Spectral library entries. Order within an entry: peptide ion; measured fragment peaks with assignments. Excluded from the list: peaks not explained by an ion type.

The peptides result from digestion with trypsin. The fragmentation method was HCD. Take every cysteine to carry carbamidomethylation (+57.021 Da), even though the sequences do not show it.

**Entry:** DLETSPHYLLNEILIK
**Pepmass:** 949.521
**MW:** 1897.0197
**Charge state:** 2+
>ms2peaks
201.124 [100][a2] 229.119 [69][b2] 235.117 [24][int(PH)] 260.198 [91][y2] 358.160 [29][b3] 373.279 [27][y3] 459.215 [27][b4] 486.369 [19][y4]
628.377 [26][y10++] 676.904 [37][y11++] 677.407 [38][y11++ isotope] 697.835 [19][b12-H2O++] 706.841 [35][b12++] 780.346 [28][b7] 867.445 [35][b15-H2O++] 943.411 [28][b8]
1056.505 [35][b9] 1118.671 [31][y9] 1169.576 [40][b10] 1352.792 [43][y11] 1412.665 [73][b12] 1525.755 [51][b13] 1638.841 [27][b14] 1639.854 [42][b14 isotope]
END
Certainty: confident, 99%

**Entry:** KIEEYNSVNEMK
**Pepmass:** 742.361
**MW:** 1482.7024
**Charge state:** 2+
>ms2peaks
226.083 [26][int(NE-H2O)] 244.094 [31][int(NE)] 278.154 [53][y2] 371.229 [31][b3] 521.247 [51][y4] 821.388 [44][y7] 984.452 [45][y8] 1225.526 [24][y10-NH3]
1242.532 [100][y10] 1355.620 [50][y11]
END
Certainty: confident, 99%

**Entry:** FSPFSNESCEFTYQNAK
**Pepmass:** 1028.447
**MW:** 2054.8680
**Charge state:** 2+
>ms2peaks
217.134 [100][int(PF-CO)] 245.129 [50][int(PF)] 314.149 [37][b3-H2O] 332.155 [25][b3] 332.198 [35][y3] 443.224 [22][y4-NH3] 460.253 [32][y4] 575.247 [32][int(PFSNE)]
623.316 [42][y5] 724.371 [55][y6] 871.437 [39][y7] 902.399 [22][y15-H2O++] 911.389 [69][y15++] 1160.515 [33][y9] 1247.536 [81][y10] 1376.594 [25][y11]
1490.633 [43][y12] 1577.630 [47][y13] 1578.649 [57][b13-H2O]
END
Certainty: confident, 99%